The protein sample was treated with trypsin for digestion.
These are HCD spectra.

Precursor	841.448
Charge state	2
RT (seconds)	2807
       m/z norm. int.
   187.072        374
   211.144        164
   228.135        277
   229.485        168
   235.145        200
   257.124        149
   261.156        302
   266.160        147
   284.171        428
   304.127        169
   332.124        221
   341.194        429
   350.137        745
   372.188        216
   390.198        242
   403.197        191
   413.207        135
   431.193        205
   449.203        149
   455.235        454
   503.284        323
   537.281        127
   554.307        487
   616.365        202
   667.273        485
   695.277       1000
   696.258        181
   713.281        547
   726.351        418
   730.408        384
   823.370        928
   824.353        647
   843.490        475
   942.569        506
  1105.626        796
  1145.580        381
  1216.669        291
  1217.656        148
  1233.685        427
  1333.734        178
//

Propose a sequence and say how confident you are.
EGYVQYVLNLLENK
P(correct): 0.99

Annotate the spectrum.
- 187.072: b2+
- 228.135: int. VQ
- 261.156: y2+
- 332.124: b3-H2O+
- 350.137: b3+
- 372.188: y3-H2O+
- 390.198: y3+
- 431.193: b4-H2O+
- 449.203: b4+
- 503.284: y4+
- 616.365: y5+
- 730.408: y6+
- 843.490: y7+
- 942.569: y8+
- 1105.626: y9+
- 1216.669: y10-NH3+
- 1233.685: y10+

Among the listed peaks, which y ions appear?
y2, y3, y4, y5, y6, y7, y8, y9 and y10.

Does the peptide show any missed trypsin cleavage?
Count: 0.